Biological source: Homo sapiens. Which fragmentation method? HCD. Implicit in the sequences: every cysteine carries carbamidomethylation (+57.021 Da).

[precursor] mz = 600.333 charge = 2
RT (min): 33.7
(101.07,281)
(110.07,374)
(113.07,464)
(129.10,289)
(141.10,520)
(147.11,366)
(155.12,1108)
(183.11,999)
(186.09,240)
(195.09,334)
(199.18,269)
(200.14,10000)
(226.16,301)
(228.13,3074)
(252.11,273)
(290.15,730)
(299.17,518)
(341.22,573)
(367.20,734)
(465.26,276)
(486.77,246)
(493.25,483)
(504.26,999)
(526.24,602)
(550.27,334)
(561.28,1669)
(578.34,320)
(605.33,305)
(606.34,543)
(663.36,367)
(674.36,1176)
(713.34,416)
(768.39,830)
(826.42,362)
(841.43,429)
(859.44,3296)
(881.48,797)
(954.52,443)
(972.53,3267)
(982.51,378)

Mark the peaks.
101.07,imm. Q
110.07,imm. H
129.10,y1-H2O+
147.11,y1+
186.09,internal-GQ
195.09,internal-GH
200.14,a2+
228.13,b2+
252.11,internal-GHG
299.17,internal-LGQ
341.22,b3+
367.20,y3+
486.77,y9++
504.26,y4+
561.28,y5+
674.36,y6+
859.44,y8+
972.53,y9+

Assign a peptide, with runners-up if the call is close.
NILGQIGHGYK [very strong]

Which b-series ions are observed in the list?
b2 and b3.

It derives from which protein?
Short/branched chain specific acyl-CoA dehydrogenase, mitochondrial (ACADSB, P45954), residues 274 to 284.